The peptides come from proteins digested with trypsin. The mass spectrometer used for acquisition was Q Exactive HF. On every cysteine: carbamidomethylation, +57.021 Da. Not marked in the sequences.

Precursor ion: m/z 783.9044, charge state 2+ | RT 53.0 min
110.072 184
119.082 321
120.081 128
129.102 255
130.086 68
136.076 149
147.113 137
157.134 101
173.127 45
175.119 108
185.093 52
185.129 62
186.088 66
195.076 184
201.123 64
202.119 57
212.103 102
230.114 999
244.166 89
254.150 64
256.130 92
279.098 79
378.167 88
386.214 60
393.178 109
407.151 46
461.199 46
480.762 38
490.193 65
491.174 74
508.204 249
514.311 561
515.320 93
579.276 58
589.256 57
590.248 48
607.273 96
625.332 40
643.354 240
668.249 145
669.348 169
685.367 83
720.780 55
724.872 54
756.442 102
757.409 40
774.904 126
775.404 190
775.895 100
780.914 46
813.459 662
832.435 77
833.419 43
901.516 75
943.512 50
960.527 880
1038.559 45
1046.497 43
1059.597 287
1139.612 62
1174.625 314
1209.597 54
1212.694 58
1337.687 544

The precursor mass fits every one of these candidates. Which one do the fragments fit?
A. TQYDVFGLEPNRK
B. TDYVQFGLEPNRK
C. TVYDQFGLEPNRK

TQYDVFGLEPNRK, listed as A. Matching the b and y ions to the spectrum gives 15 for A, 8 for B and 9 for C.

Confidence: 90%
Fragment ions: 120.08 = imm. F | 129.10 = y1-H2O | 130.09 = y1-NH3 | 136.08 = imm. Y | 147.11 = y1 | 202.12 = a2 | 212.10 = b2-H2O | 230.11 = b2 | 279.10 = YD internal | 378.17 = YDV internal | 393.18 = b3 | 480.76 = y8^2+ | 490.19 = b4-H2O | 491.17 = b4-NH3 | 508.20 = b4 | 514.31 = y4 | 579.28 = a5 | 590.25 = b5-NH3 | 607.27 = b5 | 643.35 = y5 | 669.35 = y11^2+ | 756.44 = y6 | 813.46 = y7 | 960.53 = y8 | 1059.60 = y9 | 1174.63 = y10 | 1337.69 = y11